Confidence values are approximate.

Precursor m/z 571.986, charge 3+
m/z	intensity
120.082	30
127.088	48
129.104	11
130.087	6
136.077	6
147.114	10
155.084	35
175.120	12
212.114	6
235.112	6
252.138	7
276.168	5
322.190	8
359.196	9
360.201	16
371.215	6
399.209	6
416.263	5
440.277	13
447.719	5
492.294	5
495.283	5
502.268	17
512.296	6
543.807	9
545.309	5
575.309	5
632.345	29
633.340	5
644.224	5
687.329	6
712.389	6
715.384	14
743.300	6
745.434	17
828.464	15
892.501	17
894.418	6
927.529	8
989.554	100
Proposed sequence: STQAATQVVLNVPETR
Probability: 90%
Calculated monoisotopic mass: 1712.9057 Da
Explained intensity: 13%
Bond coverage: 6 of 15
Species: Homo sapiens
Interpreted peaks: 175.12 is y1, 276.17 is y2, 502.27 is y4, 715.38 is y6, 828.46 is y7, 927.53 is y8

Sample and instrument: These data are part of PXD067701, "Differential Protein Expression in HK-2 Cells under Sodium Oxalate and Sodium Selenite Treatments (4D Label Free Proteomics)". Sampled organism(s): Homo sapiens. Conditions of this sample: strain: HK-2; material: cells; treatment: sodium oxalate. Proteolysis: trypsin. Recorded with HCD fragmentation (instrument: Q Exactive).